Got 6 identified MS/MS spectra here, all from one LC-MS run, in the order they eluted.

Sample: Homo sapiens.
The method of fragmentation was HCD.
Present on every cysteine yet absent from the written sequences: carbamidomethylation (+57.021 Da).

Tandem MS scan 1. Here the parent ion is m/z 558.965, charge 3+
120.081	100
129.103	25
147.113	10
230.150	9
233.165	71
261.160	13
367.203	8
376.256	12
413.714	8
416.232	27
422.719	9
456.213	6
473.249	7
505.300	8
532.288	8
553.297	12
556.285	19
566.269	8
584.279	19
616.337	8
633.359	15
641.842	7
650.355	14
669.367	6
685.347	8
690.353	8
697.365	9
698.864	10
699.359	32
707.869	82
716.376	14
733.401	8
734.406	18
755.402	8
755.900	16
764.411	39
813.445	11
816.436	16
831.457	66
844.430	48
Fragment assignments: 147.11 [y1], 376.26 [y3], 505.30 [y4], 633.36 [y5], 734.41 [y6], 831.46 [y7], 416.23 [y7++], 650.36 [y11++], 707.87 [y12++], 764.41 [y13++], 261.16 [b2], 532.29 [b4], 716.38 [b6], 844.43 [b7], 422.72 [b7++], 129.10 [y1-H2O], 616.34 [y5-NH3], 813.45 [y7-H2O], 641.84 [y11-NH3++], 698.86 [y12-H2O++], 755.40 [y13-H2O++], 413.71 [b7-H2O++], 233.17 [a2], 816.44 [a7], 230.15 [TK internal], 685.35 [PTQETK internal], 120.08 [imm. F]
First choice: FLDRPSQPTQETKK
Conf.: 0.99
Cleavages seen: 11 of 13
Protein's organism: Homo sapiens

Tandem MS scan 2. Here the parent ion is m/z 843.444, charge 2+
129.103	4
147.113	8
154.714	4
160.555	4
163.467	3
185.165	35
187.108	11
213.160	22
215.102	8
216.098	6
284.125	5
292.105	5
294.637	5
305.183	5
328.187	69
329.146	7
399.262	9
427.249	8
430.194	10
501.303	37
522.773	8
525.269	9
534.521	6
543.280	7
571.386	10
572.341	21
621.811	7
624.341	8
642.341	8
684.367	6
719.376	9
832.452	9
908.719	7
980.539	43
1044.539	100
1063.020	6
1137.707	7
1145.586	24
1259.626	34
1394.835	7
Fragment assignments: 147.11 [y1], 305.18 [y3], 501.30 [y5], 572.34 [y6], 719.38 [y7], 832.45 [y8], 1044.54 [y10], 522.77 [y10++], 1145.59 [y11], 1259.63 [y12], 213.16 [b2], 328.19 [b3], 642.34 [b6], 129.10 [y1-H2O], 980.54 [y10-CH4SO], 621.81 [y12-NH3++], 624.34 [b6-H2O], 185.17 [a2], 187.11 [VS internal], 215.10 [VD internal], 216.10 [NT internal], 329.15 [DVN internal], 430.19 [DVNT internal]
First choice: LVDVNTPDLM(ox)APVSAK
Conf.: 0.99
Cleavages seen: 11 of 15
Protein's organism: Homo sapiens

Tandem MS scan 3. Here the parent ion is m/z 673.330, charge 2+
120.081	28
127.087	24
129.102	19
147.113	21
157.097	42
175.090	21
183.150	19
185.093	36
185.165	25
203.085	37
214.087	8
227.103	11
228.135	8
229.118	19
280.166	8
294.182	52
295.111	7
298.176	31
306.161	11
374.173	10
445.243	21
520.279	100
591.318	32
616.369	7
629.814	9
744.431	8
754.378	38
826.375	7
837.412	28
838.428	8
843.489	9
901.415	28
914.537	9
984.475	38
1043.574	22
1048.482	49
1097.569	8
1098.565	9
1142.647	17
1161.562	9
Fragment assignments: 147.11 [y1], 294.18 [y2], 520.28 [y4], 591.32 [y5], 754.38 [y6], 901.42 [y7], 1048.48 [y8], 1161.56 [y9], 629.81 [y10++], 185.09 [b2], 298.18 [b3], 445.24 [b4], 826.38 [b7], 129.10 [y1-H2O], 837.41 [y7-CH4SO], 1097.57 [y9-CH4SO], 280.17 [b3-H2O], 157.10 [a2], 227.10 [PE internal], 295.11 [FM(ox) internal], 374.17 [PEF internal], 120.08 [imm. F], 1098.57 [y9-CH4SO isotope]
First choice: SPIFM(ox)YAPEFK
Conf.: 0.99
Cleavages seen: 9 of 10
Protein's organism: Homo sapiens

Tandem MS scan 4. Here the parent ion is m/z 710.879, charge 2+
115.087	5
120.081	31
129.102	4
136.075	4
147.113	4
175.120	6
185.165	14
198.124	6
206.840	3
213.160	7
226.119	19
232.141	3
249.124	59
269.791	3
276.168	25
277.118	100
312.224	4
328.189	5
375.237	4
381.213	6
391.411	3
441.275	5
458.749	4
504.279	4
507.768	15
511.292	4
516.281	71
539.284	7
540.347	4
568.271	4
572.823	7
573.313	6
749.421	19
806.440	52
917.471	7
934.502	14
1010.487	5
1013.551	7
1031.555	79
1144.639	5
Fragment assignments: 147.11 [y1], 381.21 [y3], 539.28 [y5], 749.42 [y7], 806.44 [y8], 934.50 [y9], 1031.56 [y10], 516.28 [y10++], 1144.64 [y11], 572.82 [y11++], 277.12 [b2], 129.10 [y1-H2O], 917.47 [y9-NH3], 458.75 [y9-H2O++], 1013.55 [y10-H2O], 507.77 [y10-NH3++], 249.12 [a2], 198.12 [PQ-CO internal], 226.12 [PQ internal], 120.08 [imm. F]
First choice: FELPQGPLGTSFK
Conf.: 0.99
Cleavages seen: 8 of 12
Protein's organism: Homo sapiens

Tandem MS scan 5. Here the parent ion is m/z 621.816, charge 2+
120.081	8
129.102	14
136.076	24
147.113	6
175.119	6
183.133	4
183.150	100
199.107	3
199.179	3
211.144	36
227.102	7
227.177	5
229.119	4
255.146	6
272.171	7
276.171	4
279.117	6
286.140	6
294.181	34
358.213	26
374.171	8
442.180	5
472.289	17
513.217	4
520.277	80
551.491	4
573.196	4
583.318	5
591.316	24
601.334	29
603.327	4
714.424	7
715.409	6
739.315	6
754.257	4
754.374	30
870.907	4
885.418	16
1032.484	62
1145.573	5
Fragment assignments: 147.11 [y1], 294.18 [y2], 520.28 [y4], 591.32 [y5], 754.37 [y6], 885.42 [y7], 1032.48 [y8], 1145.57 [y9], 211.14 [b2], 358.21 [b3], 129.10 [y1-H2O], 276.17 [y2-H2O], 183.15 [a2], 199.11 [PE-CO internal], 227.10 [PE internal], 279.12 [FM internal], 374.17 [PEF internal], 442.18 [FMY internal], 513.22 [FMYA internal], 120.08 [imm. F], 136.08 [imm. Y]
First choice: PIFMYAPEFK
Conf.: 0.99
Cleavages seen: 8 of 9
Protein's organism: Homo sapiens

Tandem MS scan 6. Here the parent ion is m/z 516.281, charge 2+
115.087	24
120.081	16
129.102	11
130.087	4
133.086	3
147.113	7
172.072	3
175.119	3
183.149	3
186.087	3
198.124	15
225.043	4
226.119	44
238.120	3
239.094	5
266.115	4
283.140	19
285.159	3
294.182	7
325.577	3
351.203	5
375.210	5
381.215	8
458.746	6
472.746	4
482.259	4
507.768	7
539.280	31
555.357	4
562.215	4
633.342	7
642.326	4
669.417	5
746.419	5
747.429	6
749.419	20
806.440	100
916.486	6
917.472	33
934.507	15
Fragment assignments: 147.11 [y1], 294.18 [y2], 381.22 [y3], 482.26 [y4], 539.28 [y5], 749.42 [y7], 375.21 [y7++], 806.44 [y8], 934.51 [y9], 226.12 [b2], 283.14 [b3], 129.10 [y1-H2O], 130.09 [y1-NH3], 916.49 [y9-H2O], 917.47 [y9-NH3], 458.75 [y9-H2O++], 266.12 [b3-NH3], 633.34 [b7-H2O], 198.12 [a2], 507.77 [prec-NH3++], 186.09 [QG internal], 120.08 [imm. F]
First choice: PQGPLGTSFK
Conf.: 0.99
Cleavages seen: 8 of 9
Protein's organism: Homo sapiens